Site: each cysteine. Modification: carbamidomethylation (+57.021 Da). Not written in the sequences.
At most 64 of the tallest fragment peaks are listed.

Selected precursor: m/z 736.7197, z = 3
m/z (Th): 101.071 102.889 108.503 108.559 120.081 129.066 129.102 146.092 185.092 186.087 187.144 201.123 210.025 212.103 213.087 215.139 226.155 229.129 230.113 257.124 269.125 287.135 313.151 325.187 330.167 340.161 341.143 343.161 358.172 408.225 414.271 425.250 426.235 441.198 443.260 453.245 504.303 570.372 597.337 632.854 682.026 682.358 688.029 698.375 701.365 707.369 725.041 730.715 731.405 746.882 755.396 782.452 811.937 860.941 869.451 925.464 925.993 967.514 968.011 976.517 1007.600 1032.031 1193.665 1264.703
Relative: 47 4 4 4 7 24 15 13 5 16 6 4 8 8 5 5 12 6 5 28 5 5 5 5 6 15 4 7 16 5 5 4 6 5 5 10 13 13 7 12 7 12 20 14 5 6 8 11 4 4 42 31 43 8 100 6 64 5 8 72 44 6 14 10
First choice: AGQTLDINMAGEPKPDRPKGL
Reliability: very high, 99%
Matched intensity: 82% | Bonds covered: 13 of 20 | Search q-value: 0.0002 | From protein: RNA-binding protein Raly (RALY, Q9UKM9) | Organism: Homo sapiens | Stretches of unproven order: A1-G2, G11-E12, P13-K14, P15-D16, P18-L21
Marked peaks: 101.071 a2, 129.066 b2, 185.092 internal PD-CO, 186.087 internal GQ, 187.144 internal TL-CO, 212.103 internal QT-H2O, 213.087 internal PD, 215.139 internal TL, 226.155 internal PK, 229.129 a3, 230.113 internal QT, 257.124 b3, 269.125 internal GQT-H2O, 287.135 internal GQT, 330.167 internal TLD, 340.161 b4-H2O, 341.143 b4-NH3, 343.161 internal DIN, 358.172 b4, 414.271 y4, 453.245 b5-H2O, 504.303 y9^2, 570.372 y5, 597.337 y11^2, 632.854 y12^2, 698.375 y13^2, 730.715 parent-H2O^3, 746.882 y14-NH3^2, 755.396 y14^2, 782.452 y7, 811.937 y15^2, 860.941 y16-NH3^2, 869.451 y16^2, 925.993 y17^2, 967.514 y18-H2O^2, 968.011 y18-NH3^2, 976.517 y18^2, 1007.600 y9, 1032.031 y19-NH3^2, 1193.665 y11, 1264.703 y12

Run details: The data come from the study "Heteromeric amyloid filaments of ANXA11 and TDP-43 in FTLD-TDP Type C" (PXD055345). Species sampled: Homo sapiens. Recorded for this sample: material: prefrontal cortex, sarkosyl-insoluble filament extract; clinical group: FTLD-TDP type C; extract: sarkosyl-insoluble, chymotrypsin digest; fraction: 3. Cleavage enzyme: chymotrypsin. Fragmentation by HCD; spectra measured on Q Exactive Plus.